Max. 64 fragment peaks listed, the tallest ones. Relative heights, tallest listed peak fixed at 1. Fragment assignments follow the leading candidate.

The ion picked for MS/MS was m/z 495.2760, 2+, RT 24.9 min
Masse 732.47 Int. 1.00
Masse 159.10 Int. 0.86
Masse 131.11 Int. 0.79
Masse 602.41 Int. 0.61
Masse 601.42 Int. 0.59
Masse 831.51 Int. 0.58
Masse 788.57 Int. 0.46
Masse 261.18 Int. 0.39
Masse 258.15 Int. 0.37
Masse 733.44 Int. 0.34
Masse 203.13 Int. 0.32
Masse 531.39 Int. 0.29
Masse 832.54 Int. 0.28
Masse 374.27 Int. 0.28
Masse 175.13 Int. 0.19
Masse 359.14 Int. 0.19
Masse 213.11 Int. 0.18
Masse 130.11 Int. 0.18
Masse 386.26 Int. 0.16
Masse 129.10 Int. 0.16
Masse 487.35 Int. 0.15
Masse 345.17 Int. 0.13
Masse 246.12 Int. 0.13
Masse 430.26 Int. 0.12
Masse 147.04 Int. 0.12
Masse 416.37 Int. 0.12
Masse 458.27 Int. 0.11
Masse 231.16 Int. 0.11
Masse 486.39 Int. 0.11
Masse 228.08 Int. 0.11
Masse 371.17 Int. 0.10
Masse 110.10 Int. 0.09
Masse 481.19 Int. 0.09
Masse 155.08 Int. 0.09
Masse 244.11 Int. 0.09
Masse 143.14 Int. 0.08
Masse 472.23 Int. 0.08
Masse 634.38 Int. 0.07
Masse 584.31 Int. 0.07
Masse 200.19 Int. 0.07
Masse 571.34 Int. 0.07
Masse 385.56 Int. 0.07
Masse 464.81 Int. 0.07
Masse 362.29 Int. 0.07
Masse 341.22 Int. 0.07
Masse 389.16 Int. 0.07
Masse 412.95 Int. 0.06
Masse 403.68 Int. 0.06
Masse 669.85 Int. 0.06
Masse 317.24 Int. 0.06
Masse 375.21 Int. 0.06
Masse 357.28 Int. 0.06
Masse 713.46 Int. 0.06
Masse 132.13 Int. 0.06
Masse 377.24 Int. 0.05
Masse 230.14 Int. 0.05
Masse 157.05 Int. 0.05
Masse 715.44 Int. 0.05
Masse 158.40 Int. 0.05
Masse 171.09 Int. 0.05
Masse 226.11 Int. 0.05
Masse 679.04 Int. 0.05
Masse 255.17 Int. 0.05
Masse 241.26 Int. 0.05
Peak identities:
| m/z | ion |
|---|---|
| 147.04 | y1 |
| 261.18 | y2 |
| 374.27 | y3 |
| 487.35 | y4 |
| 601.42 | y5 |
| 732.47 | y6 |
| 831.51 | y7 |
| 416.37 | y7^2 |
| 159.10 | b2 |
| 258.15 | b3 |
| 389.16 | b4 |
| 129.10 | y1-H2O |
| 130.11 | y1-NH3 |
| 357.28 | y3-NH3 |
| 584.31 | y5-NH3 |
| 715.44 | y6-NH3 |
| 371.17 | b4-H2O |
| 131.11 | a2 |
| 230.14 | a3 |
| 244.11 | y2-NH3 or y4^2 |
| 486.39 | parent-H2O^2 |
| 375.21 | y3 M+1 |
| 733.44 | y6 M+1 |
| 832.54 | y7 M+1 |
Peptide candidates:
#1 SAVMNIINK, 0.99
Monoisotopic mass: 988.5376 Da | Intensity explained: 59% | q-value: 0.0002 | Protein match: Citramalate synthase (Ccel_3433, B8I1T6) | Neutral mass: 988.537 Da | Residues whose order the peaks leave open: S1-A2

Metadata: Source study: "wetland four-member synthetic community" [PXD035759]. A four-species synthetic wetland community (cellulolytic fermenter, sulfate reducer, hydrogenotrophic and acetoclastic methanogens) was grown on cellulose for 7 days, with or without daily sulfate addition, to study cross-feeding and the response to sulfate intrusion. Sample details: organism: Ruminiclostridium cellulolyticum + Desulfovibrio vulgaris + Methanospirillum hungatei + Methanosaeta concilii; strain: H10 + Hildenborough + JF-1 + GP6; material: cells (quad-culture cell pellet); medium: modified VM medium with 10 g/L cellulose. The digestion used trypsin. Fragment spectra were generated by HCD and measured on LTQ Orbitrap Elite. Fragments were measured at unit resolution, so match them within 0.5 m/z.